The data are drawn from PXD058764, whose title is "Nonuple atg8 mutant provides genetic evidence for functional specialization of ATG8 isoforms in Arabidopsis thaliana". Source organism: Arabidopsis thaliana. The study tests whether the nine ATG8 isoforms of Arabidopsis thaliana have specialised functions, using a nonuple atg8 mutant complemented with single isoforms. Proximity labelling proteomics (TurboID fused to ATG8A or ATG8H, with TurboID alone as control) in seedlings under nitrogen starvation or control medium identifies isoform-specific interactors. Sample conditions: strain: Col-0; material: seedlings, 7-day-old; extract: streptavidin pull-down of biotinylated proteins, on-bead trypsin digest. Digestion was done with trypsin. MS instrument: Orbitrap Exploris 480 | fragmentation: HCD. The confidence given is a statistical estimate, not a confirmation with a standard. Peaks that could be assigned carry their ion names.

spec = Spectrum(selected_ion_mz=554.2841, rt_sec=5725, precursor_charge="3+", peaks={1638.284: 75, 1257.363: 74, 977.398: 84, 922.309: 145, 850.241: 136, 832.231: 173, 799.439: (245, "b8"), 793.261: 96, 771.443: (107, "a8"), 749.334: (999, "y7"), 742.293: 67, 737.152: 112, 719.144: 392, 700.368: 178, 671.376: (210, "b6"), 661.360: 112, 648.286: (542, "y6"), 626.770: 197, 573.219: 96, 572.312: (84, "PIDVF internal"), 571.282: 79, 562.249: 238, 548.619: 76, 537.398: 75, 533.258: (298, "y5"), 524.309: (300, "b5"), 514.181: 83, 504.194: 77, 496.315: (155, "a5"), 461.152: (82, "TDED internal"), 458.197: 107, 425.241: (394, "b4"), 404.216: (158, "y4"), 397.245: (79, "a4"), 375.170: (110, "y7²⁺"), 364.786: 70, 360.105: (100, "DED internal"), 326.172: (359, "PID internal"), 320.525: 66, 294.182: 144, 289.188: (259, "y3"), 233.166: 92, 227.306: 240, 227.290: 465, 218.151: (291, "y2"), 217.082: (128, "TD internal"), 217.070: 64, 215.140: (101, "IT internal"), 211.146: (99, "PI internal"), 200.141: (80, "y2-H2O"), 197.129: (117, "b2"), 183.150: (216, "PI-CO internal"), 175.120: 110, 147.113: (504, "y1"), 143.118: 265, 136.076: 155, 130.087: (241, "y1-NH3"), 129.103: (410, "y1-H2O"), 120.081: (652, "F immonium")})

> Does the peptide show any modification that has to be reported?
No modifications to list.

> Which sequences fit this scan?
VPIDVFAGITDEDAAK (prob. 0.99)

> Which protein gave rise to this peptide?
Succinate--CoA ligase [ADP-forming] subunit beta, mitochondrial (At2g20420, O82662), residues 181 to 196; the same sequence is also encoded elsewhere (other genes: 2).